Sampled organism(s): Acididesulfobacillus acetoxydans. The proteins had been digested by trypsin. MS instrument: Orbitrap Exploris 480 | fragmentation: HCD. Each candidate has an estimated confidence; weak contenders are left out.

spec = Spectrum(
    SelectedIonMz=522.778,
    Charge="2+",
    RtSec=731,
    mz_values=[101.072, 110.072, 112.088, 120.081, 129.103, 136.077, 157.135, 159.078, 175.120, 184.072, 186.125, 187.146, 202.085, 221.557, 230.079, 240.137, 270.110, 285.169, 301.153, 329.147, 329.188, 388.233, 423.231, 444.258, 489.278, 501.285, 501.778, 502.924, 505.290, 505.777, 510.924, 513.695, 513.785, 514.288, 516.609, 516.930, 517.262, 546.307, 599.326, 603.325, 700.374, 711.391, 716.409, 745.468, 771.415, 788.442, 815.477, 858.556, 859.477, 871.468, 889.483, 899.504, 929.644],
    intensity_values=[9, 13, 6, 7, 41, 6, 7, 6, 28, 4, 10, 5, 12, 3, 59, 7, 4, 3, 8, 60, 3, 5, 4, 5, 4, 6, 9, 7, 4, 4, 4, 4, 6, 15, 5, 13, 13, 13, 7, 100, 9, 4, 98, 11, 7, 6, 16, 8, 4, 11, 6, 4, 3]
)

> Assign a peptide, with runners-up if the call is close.
NDVIGGTVGGR (99%)

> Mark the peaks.
* 112.09 = imm(R-NH3)
* 159.08 = int. GT
* 175.12 = y1
* 202.09 = a2
* 230.08 = b2
* 301.15 = a3
* 329.15 = b3
* 388.23 = y4
* 489.28 = y5
* 546.31 = y6
* 603.33 = y7
* 716.41 = y8
* 815.48 = y9